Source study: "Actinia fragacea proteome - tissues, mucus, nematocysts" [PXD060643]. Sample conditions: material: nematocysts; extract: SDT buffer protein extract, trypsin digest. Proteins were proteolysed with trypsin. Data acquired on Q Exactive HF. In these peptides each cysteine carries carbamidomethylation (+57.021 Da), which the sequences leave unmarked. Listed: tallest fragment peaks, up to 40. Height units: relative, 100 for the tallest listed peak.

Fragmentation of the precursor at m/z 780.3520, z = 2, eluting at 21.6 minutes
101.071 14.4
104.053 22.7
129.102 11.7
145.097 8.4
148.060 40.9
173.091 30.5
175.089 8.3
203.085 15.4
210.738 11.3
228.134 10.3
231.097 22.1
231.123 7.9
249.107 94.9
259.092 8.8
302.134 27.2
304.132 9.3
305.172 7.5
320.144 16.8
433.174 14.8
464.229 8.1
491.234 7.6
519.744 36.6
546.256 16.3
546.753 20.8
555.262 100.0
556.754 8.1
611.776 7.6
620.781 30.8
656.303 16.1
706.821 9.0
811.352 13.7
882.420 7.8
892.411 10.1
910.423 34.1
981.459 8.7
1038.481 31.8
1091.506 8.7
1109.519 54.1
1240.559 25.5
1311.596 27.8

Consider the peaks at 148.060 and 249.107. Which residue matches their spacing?
Taking the difference yields 101.047, in agreement with threonine (T), residue mass 101.048.

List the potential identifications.
1. GKHTEEEVQAMATE (prob. 99%)

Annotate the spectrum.
101.071	immonium Q
104.053	immonium M
145.097	int AT-CO
148.060	y1
173.091	int AT
175.089	int AM-CO
203.085	int AM
228.134	int VQ
231.097	y2-H2O
249.107	y2
259.092	int EE
302.134	y3-H2O
304.132	int MAT
305.172	b3-H2O
320.144	y3
433.174	y4-H2O
519.744	b9^2
546.256	b10-H2O^2
546.753	b10-NH3^2
555.262	b10^2
611.776	b11-H2O^2
620.781	b11^2
656.303	b12^2
706.821	b13^2
811.352	b7
892.411	b8-H2O
910.423	b8
1038.481	b9
1091.506	b10-H2O
1109.519	b10
1240.559	b11
1311.596	b12

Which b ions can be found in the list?
b7, b8, b9, b10, b11, b12 and b13.

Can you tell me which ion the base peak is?
It is b10^2 at m/z 555.262: the first 10 residues (GKHTEEEVQA), charge 2+.

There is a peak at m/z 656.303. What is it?
m/z 656.303 is labelled b12^2, which refers to the first 12 residues (GKHTEEEVQAMA), charge 2+.

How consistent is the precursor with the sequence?
The deviation from the calculated m/z of 780.3539 is -2.5 ppm.